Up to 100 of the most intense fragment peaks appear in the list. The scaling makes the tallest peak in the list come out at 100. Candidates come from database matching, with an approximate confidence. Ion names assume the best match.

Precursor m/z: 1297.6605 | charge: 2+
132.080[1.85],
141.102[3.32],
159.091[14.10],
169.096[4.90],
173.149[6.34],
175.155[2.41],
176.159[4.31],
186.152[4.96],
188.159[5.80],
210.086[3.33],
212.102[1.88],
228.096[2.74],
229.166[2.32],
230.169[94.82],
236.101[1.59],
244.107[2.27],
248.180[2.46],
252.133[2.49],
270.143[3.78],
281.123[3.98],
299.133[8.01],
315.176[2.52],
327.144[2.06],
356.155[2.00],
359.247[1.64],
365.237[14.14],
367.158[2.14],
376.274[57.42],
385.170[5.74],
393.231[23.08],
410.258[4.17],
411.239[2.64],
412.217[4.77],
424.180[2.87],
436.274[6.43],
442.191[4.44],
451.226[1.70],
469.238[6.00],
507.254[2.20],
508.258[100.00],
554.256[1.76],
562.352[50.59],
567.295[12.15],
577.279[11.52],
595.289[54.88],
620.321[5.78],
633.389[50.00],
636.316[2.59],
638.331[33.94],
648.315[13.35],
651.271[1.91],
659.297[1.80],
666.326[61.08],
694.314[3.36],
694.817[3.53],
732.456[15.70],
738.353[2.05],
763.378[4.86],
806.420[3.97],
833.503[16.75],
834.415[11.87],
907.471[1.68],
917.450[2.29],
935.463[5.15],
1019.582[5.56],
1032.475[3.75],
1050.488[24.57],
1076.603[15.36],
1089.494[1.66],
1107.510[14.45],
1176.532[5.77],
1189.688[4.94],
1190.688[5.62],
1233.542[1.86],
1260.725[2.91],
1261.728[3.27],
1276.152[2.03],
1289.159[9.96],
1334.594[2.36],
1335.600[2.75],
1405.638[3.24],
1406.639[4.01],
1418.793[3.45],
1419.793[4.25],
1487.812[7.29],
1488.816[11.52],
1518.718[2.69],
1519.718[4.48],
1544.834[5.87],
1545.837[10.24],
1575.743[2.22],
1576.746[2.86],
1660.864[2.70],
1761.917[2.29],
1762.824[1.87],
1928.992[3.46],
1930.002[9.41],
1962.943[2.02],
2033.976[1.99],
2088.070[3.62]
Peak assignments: 141.102 is internal AP-CO, 159.091 is Imm-W, 169.096 is internal AP, 210.086 is internal S(-h2o)GT-H2O, 228.096 is internal S(-h2o)GT, 230.169 is tag ion, 244.107 is internal GW, 252.133 is internal PAT-H2O, 270.143 is internal PAT, 299.133 is internal S(-h2o)GTA, 359.247 is y1-NH3, 365.237 is a1, 376.274 is y1, 385.170 is internal PATD, 393.231 is b1, 442.191 is internal PATDG, 508.258 is b2, 562.352 is y2, 567.295 is a3, 577.279 is b3-H2O, 595.289 is b3, 633.389 is y3, 638.331 is a4, 648.315 is b4-H2O, 666.326 is b4, 732.456 is y4, 763.378 is b5, 806.420 is a6, 833.503 is y5, 834.415 is b6, 907.471 is y16-H2O(2+), 917.450 is b7-H2O, 935.463 is b7, 1019.582 is y6, 1032.475 is b8-H2O, 1050.488 is b8, 1076.603 is y7, 1089.494 is b9-H2O, 1107.510 is b9, 1176.532 is b10, 1189.688 is y8, 1190.688 is y8 iso1, 1233.542 is b11, 1260.725 is y9, 1261.728 is y9 iso1, 1289.159 is prec-NH3(2+), 1334.594 is b12, 1335.600 is b12 iso1, 1405.638 is b13, 1406.639 is b13 iso1, 1418.793 is y11, 1419.793 is y11 iso1, 1487.812 is y12, 1488.816 is y12 iso1, 1518.718 is b14, 1519.718 is b14 iso1, 1544.834 is y13, 1545.837 is y13 iso1, 1575.743 is b15, 1576.746 is b15 iso1, 1928.992 is y17
Hits:
1. (tmt)-YDSAPATDGS(-h2o)GTALGWTVAWK(tmt), probability 0.90
Modified residues: a TMT 6/10/11-plex tag on the N-terminus, dehydration on S10 and a TMT 6/10/11-plex tag on K21
Monoisotopic mass: 2593.3218 Da
Precursor error: -5.9 ppm
Intensity explained: 87%
From protein: Streptavidin (P22629)
Position in protein: 84-104

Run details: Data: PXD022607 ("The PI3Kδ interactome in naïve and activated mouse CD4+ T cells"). organism=Mus musculus. Conditions of this sample: material: CD4+ T cell blasts; extract: streptavidin affinity purification; mixed: p110δ-AviTag vs control pull-down, unstimulated vs TCR-stimulated. Proteins were proteolysed with trypsin. Acquired on Q Exactive Plus with HCD.